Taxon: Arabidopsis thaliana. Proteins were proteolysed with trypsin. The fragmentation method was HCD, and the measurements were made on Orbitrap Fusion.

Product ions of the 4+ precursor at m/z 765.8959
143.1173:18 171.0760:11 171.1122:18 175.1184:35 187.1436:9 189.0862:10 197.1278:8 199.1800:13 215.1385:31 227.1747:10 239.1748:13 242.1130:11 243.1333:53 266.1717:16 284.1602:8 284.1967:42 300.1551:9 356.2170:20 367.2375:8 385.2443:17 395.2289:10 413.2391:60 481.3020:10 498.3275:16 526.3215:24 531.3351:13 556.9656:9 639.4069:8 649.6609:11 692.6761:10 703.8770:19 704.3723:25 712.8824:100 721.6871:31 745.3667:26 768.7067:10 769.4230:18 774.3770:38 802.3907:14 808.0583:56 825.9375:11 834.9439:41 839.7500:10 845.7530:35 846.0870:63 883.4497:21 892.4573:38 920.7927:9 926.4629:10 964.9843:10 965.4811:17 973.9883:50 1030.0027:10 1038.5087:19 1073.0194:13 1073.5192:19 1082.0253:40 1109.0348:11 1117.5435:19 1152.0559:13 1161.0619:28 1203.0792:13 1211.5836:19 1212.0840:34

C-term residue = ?
Arginine, i.e. R.

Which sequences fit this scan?
1. GLLEILTSASEYDMIPIRPGEEDTVRR (99%)

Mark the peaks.
175.1184 = y1+; 531.3351 = y4+; 266.1717 = y4++; 712.8824 = y12++; 769.4230 = y13++; 834.9439 = y14++; 556.9656 = y14+++; 892.4573 = y15++; 973.9883 = y16++; 649.6609 = y16+++; 1038.5087 = y17++; 692.6761 = y17+++; 1082.0253 = y18++; 721.6871 = y18+++; 1117.5435 = y19++; 745.3667 = y19+++; 1161.0619 = y20++; 774.3770 = y20+++; 1211.5836 = y21++; 808.0583 = y21+++; 845.7530 = y22+++; 883.4497 = y23+++; 926.4629 = y24+++; 171.1122 = b2+; 284.1967 = b3+; 413.2391 = b4+; 526.3215 = b5+; 639.4069 = b6+; 703.8770 = y12-H2O++; 704.3723 = y12-NH3++; 825.9375 = y14-H2O++; 964.9843 = y16-H2O++; 965.4811 = y16-NH3++; 1030.0027 = y17-NH3++; 1073.0194 = y18-H2O++; 1073.5192 = y18-NH3++; 1109.0348 = y19-NH3++; 1152.0559 = y20-H2O++; 1203.0792 = y21-NH3++; 395.2289 = b4-H2O+; 143.1173 = a2+; 385.2443 = a4+; 498.3275 = a5+; 171.0760 = internal TS-H2O; 187.1436 = internal LT-CO; 189.0862 = internal TS; 197.1278 = internal LT-H2O; 199.1800 = internal LL-CO; 215.1385 = internal LT; 227.1747 = internal LL; 243.1333 = internal LE; 356.2170 = internal LLE; 846.0870 = y22+++ isotope; 1212.0840 = y21++ isotope

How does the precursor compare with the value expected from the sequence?
Referenced to the computed m/z of 765.8972, the error is -1.7 ppm.

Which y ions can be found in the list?
y1, y4, y12, y13, y14, y15, y16, y17, y18, y19, y20, y21, y22, y23 and y24.

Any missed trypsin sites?
1 found, after R26.

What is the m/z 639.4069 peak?
That's b6+ at m/z 639.4069, in other words the first 6 residues (GLLEIL), charge 1+.